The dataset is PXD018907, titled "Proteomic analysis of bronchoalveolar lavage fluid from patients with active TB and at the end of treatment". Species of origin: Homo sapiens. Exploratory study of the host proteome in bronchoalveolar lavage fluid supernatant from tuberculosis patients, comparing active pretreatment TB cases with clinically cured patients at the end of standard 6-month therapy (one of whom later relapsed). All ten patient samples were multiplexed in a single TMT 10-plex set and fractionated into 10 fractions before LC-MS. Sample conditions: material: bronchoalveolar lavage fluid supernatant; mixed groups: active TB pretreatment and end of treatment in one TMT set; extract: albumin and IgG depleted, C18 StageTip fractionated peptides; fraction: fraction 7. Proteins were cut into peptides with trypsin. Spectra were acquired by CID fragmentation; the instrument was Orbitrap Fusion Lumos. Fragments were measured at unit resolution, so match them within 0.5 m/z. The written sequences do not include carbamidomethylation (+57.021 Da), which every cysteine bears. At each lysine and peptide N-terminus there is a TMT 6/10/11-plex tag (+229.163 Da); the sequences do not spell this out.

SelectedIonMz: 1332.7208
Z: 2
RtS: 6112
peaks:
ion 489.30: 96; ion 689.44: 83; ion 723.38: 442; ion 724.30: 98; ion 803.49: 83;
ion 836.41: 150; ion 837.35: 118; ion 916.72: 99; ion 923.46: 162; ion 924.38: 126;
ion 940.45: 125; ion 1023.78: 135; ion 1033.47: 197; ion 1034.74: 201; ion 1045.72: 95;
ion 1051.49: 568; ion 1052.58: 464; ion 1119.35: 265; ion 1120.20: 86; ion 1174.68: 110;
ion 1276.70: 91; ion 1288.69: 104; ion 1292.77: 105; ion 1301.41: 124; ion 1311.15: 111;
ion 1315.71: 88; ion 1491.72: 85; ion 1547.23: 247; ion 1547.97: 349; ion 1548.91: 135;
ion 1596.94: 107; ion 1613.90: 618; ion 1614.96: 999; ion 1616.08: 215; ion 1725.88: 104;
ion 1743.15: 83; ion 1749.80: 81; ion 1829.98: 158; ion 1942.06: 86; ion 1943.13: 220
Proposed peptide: AFCDLSQPQTLEELNTVLK (confidence 99%)
PTMs: only the fixed ones
Monoisotopic mass: 2663.4246 Da
Mass error: +0.9 ppm
Matched intensity: 45%
Bonds covered: 11 of 18
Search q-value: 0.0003
Protein: Lactoperoxidase (LPO, P22079)
Protein positions: 571-589
Precursor neutral mass: 2663.427 Da
Residues whose order the peaks leave open: A1-D4, P8-Q9, T10-L11, T16-V17, L18-K19
Fragment ions: y(2) at 489.30, y(4) at 689.44, y(5) at 803.49, y(6) at 916.72, y(7) at 1045.72, y(8) at 1174.68, y(12) at 1613.90, y(15) at 1942.06, b(4) at 723.38, b(5) at 836.41, b(6) at 923.46, b(7) at 1051.49, b(9) at 1276.70, y(12)-NH3 at 1596.94, b(7)-H2O at 1033.47, b(4) 13C at 724.30, b(7) 13C at 1052.58